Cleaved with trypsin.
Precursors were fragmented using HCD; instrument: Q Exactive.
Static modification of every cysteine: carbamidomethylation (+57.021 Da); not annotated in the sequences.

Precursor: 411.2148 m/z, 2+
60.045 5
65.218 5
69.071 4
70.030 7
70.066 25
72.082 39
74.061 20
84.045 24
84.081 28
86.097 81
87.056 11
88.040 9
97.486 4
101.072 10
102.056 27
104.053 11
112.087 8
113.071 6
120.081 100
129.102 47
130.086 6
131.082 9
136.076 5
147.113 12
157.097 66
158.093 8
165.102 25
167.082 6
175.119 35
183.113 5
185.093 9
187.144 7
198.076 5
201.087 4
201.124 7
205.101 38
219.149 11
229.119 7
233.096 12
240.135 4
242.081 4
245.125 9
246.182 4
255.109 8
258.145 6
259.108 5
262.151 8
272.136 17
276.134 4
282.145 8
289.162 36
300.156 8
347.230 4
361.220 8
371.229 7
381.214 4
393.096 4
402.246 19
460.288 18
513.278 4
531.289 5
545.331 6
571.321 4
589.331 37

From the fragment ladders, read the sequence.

The precursor ion at m/z 411.2148 carries charge 2+, so its neutral mass is 820.415 Da.

In the y series, reading runs from the C-terminus and begins at water plus a proton (19.018):
y1 175.119: +156.101 = R
y2 262.151: +87.032 = S
y3 361.220: +99.069 = V
y4 460.288: +99.068 = V
y5 589.331: +129.043 = E
The whole peptide (MH+) lies 232.09 above the last y ion, matching maybe M + T; order not shown

Combined: [232.09 Da]EVVSR. These steps give only the mass of each gap.

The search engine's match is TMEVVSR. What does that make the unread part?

The gap of 232.09 is TM, calculated 232.088.
Calculated mass 820.411 Da; observed 820.415 Da.

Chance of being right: 99%
Fragment ions: imm(S) = 60.05; imm(V) = 72.08; a1 = 74.06; imm(E-18) = 84.05; imm(E) = 102.06; imm(M) = 104.05; imm(R-17) = 112.09; y1-17 = 158.09; y1 = 175.12; a2 = 205.10; b2 = 233.10; y2-17 = 245.13; y2 = 262.15; y3 = 361.22; y4 = 460.29; y5-18 = 571.32; y5 = 589.33